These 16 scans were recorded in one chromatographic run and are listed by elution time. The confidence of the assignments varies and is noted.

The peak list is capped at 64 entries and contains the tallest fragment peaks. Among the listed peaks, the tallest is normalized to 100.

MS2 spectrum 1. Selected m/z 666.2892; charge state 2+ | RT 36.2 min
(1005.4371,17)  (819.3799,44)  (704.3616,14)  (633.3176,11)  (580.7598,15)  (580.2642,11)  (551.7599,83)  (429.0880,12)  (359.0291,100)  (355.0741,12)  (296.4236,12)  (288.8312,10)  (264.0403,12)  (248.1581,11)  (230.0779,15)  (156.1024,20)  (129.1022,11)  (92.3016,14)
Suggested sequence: no confident match

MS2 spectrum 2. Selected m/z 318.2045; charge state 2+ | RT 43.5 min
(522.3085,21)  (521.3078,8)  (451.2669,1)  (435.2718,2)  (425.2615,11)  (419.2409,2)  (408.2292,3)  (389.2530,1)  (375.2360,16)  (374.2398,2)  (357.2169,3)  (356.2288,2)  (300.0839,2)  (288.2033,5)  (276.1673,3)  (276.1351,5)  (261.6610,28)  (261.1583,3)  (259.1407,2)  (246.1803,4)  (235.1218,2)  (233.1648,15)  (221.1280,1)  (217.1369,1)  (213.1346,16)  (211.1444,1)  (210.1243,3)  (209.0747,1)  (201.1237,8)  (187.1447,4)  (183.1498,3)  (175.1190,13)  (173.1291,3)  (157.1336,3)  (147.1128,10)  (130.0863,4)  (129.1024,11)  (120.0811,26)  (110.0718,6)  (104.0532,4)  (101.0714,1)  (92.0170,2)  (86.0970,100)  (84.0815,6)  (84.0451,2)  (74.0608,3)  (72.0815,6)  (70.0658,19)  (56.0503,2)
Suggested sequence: unidentified

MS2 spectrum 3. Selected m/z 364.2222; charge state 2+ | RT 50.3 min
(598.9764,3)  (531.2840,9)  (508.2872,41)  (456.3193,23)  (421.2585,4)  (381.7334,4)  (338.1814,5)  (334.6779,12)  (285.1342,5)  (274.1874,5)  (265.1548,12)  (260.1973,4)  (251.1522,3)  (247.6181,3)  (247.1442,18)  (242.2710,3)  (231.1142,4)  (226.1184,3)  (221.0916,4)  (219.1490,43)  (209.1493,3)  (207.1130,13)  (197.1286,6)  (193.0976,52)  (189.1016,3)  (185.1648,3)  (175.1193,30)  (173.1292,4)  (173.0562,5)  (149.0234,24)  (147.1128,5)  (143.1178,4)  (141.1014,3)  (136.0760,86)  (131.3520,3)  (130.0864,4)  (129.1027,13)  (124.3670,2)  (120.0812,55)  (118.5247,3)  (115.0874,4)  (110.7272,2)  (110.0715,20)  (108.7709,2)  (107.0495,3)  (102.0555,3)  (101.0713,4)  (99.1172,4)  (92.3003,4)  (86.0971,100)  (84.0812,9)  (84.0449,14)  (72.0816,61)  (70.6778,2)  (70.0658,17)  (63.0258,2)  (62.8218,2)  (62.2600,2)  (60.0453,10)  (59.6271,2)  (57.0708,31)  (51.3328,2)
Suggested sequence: DGVPVIK
Est. probability: 40%
Identified fragments: 86.0971 immonium L/I, 72.0816 immonium V, 456.3193 y4, 70.0658 immonium P, 129.1027 y1-H2O, 84.0812 immonium K-NH3, 147.1128 y1, 173.0562 b2, 260.1973 y2, 130.0864 y1-NH3

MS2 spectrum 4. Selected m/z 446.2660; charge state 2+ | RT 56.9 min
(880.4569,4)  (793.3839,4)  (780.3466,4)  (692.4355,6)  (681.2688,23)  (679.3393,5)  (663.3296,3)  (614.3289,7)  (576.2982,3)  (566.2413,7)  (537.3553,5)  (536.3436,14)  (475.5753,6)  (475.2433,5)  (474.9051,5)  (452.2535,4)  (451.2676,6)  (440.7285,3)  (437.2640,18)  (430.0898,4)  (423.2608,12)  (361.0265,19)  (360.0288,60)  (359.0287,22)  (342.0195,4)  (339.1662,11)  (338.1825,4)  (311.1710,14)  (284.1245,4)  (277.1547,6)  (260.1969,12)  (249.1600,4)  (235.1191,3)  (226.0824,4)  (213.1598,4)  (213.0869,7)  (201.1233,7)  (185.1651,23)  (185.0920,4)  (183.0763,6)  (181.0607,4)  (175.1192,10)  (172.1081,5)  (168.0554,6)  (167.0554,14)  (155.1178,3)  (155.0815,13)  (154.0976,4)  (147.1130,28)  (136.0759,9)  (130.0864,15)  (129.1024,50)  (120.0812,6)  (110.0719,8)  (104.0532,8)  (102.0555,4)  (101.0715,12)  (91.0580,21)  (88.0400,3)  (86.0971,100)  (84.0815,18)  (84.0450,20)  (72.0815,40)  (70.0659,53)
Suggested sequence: QAGVIYLK
Est. probability: 85%
Modified residues: none | Stretches of unproven order: Q1-A2, G3-V4
Identified fragments: 86.0971 immonium L/I, 129.1024 y1-H2O, 72.0815 immonium V, 147.1130 y1, 84.0450 immonium Q-NH3, 437.2640 prec-H2O^2, 84.0815 immonium K-NH3, 130.0864 y1-NH3, 536.3436 y4, 423.2608 y3, 260.1969 y2, 101.0715 a1, 339.1662 b4-NH3, 136.0759 immonium Y, 614.3289 b6-H2O, 451.2676 b5-H2O, 692.4355 y6, 183.0763 b2-NH3, 172.1081 a2, 452.2535 b5-NH3, 338.1825 b4-H2O

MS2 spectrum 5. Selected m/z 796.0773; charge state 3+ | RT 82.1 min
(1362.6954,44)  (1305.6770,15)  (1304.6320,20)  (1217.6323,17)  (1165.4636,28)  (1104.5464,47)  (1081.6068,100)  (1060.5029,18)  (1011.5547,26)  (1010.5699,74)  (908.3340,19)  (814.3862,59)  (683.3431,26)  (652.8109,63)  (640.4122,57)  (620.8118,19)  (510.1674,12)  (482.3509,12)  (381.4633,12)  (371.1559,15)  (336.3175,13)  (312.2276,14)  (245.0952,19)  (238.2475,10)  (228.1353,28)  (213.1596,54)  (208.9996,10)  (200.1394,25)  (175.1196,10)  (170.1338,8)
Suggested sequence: none found

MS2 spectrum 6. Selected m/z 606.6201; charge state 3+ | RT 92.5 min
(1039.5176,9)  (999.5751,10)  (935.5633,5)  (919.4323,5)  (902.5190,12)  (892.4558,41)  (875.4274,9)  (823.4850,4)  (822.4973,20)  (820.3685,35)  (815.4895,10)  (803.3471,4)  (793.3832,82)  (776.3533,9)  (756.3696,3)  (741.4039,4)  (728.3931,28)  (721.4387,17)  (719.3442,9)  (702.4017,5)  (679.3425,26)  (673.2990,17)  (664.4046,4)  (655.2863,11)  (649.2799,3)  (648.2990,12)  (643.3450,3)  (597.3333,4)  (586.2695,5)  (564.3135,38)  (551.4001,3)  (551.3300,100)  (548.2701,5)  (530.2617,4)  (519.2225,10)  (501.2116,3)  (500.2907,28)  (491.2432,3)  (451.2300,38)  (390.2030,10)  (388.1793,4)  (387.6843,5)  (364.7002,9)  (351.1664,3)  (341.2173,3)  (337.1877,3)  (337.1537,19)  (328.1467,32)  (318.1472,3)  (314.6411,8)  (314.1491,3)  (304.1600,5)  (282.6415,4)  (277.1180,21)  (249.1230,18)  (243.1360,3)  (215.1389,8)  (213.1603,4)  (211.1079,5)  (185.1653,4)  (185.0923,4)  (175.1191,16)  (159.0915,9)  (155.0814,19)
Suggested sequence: no peptide assigned

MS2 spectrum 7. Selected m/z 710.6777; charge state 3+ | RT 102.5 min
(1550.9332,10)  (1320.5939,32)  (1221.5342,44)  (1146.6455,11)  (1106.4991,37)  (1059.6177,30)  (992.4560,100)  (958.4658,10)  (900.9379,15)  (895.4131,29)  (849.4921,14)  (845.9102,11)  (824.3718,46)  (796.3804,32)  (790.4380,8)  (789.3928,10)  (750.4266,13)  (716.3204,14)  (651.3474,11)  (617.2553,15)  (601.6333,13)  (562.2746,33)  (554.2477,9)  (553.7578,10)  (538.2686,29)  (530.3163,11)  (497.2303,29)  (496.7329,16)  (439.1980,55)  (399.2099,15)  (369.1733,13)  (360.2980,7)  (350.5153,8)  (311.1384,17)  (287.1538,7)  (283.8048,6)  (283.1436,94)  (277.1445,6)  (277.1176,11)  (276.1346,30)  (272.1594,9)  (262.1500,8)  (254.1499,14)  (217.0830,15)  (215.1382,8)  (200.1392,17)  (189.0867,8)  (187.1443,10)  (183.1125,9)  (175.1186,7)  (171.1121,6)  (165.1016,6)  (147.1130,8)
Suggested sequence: unknown

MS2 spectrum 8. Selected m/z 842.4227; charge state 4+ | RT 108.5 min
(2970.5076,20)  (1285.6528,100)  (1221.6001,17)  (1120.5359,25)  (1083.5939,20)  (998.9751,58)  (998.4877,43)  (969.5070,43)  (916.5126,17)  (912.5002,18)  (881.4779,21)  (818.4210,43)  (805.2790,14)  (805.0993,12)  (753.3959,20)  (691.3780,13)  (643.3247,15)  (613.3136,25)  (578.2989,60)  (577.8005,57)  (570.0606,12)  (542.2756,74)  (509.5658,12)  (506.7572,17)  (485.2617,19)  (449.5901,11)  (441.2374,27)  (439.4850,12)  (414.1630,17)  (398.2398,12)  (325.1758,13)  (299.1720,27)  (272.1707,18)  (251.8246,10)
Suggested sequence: no peptide assigned

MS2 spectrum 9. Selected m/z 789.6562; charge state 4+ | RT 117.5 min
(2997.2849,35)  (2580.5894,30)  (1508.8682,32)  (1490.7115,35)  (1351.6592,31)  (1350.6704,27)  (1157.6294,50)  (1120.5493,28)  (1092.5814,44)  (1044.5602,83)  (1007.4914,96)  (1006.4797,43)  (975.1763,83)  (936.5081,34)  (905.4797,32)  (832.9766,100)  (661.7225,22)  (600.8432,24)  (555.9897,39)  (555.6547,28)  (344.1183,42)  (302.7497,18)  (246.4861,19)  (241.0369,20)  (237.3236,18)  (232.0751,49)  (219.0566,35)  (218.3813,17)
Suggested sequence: no confident match

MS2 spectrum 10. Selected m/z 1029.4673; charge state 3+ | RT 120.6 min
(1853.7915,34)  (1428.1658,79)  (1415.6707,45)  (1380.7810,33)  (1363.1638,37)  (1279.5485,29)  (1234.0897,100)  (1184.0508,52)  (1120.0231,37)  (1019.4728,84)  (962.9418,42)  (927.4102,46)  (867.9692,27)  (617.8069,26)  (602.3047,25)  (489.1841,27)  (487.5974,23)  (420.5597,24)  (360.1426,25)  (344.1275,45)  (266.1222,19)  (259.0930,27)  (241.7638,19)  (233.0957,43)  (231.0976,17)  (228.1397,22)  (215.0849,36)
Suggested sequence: none found

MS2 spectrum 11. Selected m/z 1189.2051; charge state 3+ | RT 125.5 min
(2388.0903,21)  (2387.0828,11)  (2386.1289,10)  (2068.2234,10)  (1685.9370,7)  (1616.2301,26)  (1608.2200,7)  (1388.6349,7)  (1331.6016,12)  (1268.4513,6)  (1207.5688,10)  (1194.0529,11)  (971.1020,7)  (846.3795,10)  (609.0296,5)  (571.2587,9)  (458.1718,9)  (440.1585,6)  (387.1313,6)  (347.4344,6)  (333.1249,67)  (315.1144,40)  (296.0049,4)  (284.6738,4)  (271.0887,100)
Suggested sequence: unassigned

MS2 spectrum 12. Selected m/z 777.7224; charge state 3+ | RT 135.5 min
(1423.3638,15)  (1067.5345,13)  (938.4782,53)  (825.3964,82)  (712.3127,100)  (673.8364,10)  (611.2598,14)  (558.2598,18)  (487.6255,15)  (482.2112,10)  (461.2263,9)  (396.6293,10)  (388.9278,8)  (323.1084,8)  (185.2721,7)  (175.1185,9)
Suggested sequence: no peptide assigned

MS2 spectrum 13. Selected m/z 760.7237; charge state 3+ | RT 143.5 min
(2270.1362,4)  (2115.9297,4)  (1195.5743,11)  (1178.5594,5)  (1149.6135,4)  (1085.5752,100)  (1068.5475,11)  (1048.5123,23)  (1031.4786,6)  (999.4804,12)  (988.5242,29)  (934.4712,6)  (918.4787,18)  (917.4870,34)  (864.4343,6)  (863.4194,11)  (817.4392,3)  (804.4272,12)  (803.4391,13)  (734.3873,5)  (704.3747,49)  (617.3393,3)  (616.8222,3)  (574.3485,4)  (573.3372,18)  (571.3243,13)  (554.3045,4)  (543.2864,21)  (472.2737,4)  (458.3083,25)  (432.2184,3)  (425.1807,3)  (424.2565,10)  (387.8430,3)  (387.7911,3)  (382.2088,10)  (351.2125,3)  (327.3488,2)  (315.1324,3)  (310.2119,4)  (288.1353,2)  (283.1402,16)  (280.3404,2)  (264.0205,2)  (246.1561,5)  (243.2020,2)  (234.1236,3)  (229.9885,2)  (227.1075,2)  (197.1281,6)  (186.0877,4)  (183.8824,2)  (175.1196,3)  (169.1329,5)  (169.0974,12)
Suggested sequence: no confident match

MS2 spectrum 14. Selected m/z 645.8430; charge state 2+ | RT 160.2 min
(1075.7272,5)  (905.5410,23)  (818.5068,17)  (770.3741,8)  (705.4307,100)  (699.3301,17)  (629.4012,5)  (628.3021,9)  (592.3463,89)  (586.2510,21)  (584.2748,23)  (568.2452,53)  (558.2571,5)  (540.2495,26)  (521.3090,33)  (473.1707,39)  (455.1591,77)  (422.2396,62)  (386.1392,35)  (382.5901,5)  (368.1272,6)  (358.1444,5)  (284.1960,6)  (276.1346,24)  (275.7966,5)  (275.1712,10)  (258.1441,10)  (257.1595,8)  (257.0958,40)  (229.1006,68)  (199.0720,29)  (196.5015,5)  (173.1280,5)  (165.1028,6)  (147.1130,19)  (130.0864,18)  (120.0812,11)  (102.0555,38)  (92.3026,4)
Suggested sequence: LAGDNALDVFQK
Est. probability: 65%
Identified fragments: 422.2396 y3, 521.3090 y4, 147.1130 y1, 130.0864 y1-NH3, 120.0812 immonium F, 275.1712 y2, 258.1441 y2-NH3, 257.1595 y2-H2O, 770.3741 b8

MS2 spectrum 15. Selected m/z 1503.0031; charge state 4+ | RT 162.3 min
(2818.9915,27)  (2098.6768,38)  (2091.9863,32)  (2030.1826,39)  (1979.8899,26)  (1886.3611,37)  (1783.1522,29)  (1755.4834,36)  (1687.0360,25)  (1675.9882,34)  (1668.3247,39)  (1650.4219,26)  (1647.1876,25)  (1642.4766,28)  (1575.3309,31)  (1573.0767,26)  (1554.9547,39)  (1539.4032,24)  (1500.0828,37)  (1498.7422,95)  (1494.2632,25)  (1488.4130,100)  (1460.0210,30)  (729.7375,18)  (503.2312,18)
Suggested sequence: no peptide assigned

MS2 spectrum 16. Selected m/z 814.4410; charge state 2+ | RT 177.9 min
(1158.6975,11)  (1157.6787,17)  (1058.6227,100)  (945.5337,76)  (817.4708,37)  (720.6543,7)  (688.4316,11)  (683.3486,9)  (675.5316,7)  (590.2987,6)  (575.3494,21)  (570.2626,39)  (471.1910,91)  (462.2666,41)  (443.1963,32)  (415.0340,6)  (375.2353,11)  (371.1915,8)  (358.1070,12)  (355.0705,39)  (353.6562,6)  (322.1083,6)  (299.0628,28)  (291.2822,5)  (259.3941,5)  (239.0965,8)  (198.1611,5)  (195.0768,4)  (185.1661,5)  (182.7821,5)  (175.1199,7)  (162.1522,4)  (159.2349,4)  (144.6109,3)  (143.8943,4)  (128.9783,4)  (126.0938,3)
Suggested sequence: not identified

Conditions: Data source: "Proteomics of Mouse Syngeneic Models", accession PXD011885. The origin of the sample is Mus musculus. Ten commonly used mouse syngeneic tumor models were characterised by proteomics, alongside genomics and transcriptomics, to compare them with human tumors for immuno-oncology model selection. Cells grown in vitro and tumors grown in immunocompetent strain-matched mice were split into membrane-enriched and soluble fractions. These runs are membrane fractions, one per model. Sample conditions: strain: CT26; tumor type: colorectal cancer; extract: membrane-enriched fraction. The protease used was trypsin. Acquisition: HCD on Q Exactive.